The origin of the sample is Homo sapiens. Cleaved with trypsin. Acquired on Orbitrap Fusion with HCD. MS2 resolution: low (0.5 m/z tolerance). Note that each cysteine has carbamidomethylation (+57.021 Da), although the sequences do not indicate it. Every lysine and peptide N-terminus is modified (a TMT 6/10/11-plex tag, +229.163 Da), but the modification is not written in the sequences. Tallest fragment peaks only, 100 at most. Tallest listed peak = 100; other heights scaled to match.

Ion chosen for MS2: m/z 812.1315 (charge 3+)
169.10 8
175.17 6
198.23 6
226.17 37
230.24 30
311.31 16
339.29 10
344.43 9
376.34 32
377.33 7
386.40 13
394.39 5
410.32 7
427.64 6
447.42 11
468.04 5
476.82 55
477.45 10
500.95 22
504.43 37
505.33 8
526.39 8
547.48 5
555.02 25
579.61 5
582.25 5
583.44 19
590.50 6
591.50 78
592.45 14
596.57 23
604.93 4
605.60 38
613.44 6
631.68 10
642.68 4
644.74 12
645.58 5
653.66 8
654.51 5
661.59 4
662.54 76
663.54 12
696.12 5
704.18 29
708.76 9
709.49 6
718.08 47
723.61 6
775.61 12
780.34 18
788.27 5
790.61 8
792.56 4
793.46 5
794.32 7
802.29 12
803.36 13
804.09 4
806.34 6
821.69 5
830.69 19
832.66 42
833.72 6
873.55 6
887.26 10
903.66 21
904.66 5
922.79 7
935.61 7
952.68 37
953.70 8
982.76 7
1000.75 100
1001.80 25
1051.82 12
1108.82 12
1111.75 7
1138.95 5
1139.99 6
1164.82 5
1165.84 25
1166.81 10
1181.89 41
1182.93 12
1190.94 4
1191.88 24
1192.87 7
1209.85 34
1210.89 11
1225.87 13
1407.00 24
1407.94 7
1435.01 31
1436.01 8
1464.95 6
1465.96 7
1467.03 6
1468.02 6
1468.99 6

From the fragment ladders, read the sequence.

The precursor has m/z 812.1315 and charge 3+, which gives a neutral mass of 2433.373 Da.

The y-ion series, read from the C-terminus, with a start of 19.018 (water plus a proton):
y1 376.34: +357.32 = K(+229.16)
y2 447.42: +71.08 = A
y3 504.43: +57.01 = G
y4 591.50: +87.07 = S
y5 662.54: +71.04 = A
y6 775.61: +113.07 = L/I
y7 832.66: +57.05 = G
y8 903.66: +71.00 = A
y9 1000.75: +97.09 = P
y11 1225.87: +225.12 = possibly P + Q
Remaining mass between the last y ion and MH+: 1208.51 = unidentified residues

Starting from a proton (1.007), the b series reads from the N-terminus:
b1 386.40: +385.39 = R with the terminal +229.16
b3 596.57: +210.17 = possibly L/I + P
b ion 952.68: +356.11 = unidentified residues
b ion 1051.82: +99.14 = V
b ion 1108.82: +57.00 = G
b ion 1209.85: +101.03 = T
b ion 1435.01: +225.16 = possibly P + Q

Together the steps give R{210.17}{356.11}VGT{225.16}PAGLASGAK, with each open stretch written as its mass. Mass does not tell L from I, so L stands for either.

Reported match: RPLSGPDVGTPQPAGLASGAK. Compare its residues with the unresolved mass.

- PL: calculated 210.137, observed 210.17
- SGPD: calculated 356.133, observed 356.11
- PQ: calculated 225.111, observed 225.16
Total: 2433.375 Da calculated, 2433.373 Da from the precursor.

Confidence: high
Peaks accounted for: 376.34 y1 | 447.42 y2 | 504.43 y3 | 591.50 y4 | 662.54 y5 | 775.61 y6 | 832.66 y7 | 903.66 y8 | 1000.75 y9 | 500.95 y9++ | 1225.87 y11 | 613.44 y11++ | 386.40 b1 | 596.57 b3 | 952.68 b7 | 476.82 b7++ | 1051.82 b8 | 526.39 b8++ | 1108.82 b9 | 555.02 b9++ | 1209.85 b10 | 605.60 b10++ | 1435.01 b12 | 718.08 b12++ | 802.29 b14++ | 830.69 b15++ | 887.26 b16++ | 922.79 b17++ | 982.76 y9-H2O | 1111.75 y10-NH3 | 1464.95 y14-H2O | 1465.96 y14-NH3 | 790.61 y15-H2O++ | 579.61 b3-NH3 | 723.61 b5-NH3 | 935.61 b7-NH3 | 377.33 y1 isotope | 505.33 y3 isotope | 592.45 y4 isotope | 663.54 y5 isotope | 833.72 y7 isotope | 904.66 y8 isotope | 953.70 b7 isotope | 1001.80 y9 isotope | 1210.89 b10 isotope | 1436.01 b12 isotope | 1467.03 y14-NH3 isotope